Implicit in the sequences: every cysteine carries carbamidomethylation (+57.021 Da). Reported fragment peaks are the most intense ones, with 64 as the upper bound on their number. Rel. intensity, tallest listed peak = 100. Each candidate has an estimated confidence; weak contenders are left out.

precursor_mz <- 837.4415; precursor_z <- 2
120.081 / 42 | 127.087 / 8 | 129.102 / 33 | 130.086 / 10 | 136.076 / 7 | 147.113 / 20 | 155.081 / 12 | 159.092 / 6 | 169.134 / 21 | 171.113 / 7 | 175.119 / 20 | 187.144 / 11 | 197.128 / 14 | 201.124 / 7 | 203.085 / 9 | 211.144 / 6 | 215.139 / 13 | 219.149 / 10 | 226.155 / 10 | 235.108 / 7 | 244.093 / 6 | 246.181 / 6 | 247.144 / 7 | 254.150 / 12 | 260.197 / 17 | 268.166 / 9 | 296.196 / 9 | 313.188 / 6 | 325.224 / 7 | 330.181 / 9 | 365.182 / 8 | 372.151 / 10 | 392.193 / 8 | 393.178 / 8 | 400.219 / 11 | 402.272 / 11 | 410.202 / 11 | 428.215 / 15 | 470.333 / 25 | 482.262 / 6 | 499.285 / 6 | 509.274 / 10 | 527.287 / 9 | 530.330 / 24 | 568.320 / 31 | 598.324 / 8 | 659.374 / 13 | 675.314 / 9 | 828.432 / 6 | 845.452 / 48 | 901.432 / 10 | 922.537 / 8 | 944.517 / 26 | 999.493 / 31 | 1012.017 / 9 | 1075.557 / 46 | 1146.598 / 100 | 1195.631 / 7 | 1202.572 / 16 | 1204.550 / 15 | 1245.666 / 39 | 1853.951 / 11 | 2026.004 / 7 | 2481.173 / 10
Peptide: FSMICLHLSDPILK (prob. 0.85); or anything else (prob. 0.15)
Mods: only the fixed ones | Calculated monoisotopic mass: 1672.8681 Da | Precursor mass error: +0.2 ppm | Share of listed intensity explained: 20% | Bond coverage: 6 of 13 | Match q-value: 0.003 | Observed mass: 1672.868 Da | Termini: one end was not made by the enzyme
Peak assignments:
- immonium F, 120.081
- y1-H2O, 129.102
- y4, 470.333
- y1, 147.113
- y2, 260.197
- b10, 1204.550
- y1-NH3, 130.086
- y10++, 598.324
- y8, 922.537
- b2, 235.108
- precursor-H2O++, 828.432

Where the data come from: The sample comes from Nematostella vectensis. Digested with trypsin. These spectra were measured on Q Exactive. Charge deconvolution was applied to those fragments whose charge was readable.